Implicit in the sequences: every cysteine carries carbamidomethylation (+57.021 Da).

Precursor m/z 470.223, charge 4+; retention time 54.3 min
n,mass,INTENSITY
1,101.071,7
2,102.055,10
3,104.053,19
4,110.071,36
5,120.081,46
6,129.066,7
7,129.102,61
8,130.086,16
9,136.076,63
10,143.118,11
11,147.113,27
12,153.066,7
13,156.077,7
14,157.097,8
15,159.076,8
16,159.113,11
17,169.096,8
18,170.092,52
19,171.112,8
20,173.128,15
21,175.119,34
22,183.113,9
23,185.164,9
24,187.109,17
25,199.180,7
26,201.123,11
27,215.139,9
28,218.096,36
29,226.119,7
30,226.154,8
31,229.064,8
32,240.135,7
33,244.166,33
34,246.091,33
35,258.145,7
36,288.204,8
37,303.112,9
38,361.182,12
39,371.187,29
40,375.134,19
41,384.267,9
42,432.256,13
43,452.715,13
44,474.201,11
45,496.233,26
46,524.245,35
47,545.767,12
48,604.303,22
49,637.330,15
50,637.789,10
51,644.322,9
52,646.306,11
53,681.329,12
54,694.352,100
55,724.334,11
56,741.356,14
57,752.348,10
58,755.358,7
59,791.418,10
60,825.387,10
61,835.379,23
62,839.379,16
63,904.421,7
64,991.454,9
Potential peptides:
1. NMEVISNVSYHGDKER (confident)
Chemical formula: C78H124N24O28S | Calculated monoisotopic mass: 1876.8738 Da | Share of listed intensity explained: 39% | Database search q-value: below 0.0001 | Observed mass: 1876.863 Da
Annotated peaks: Imm-E = 102.055, Imm-M = 104.053, Imm-H = 110.071, Imm-Y = 136.076, y1 = 175.119, a2 = 218.096, b2-NH3 = 229.064, b2 = 246.091, y6(2+) = 371.187, b3 = 375.134, y3 = 432.256, y7(2+) = 452.715, b4 = 474.201, y8(2+) = 496.233, y9(2+) = 545.767, y5 = 604.303, b11(2+) = 637.789, y11(2+) = 646.306, y6-NH3 = 724.334, y6 = 741.356, y7 = 904.421, y8 = 991.454

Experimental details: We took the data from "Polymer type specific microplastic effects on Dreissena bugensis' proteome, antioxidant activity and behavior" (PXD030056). Derived from Dreissena rostriformis bugensis. Sample details: material: digestive gland. The proteins had been digested by trypsin. The experiment used Q Exactive HF-X as its mass spectrometer.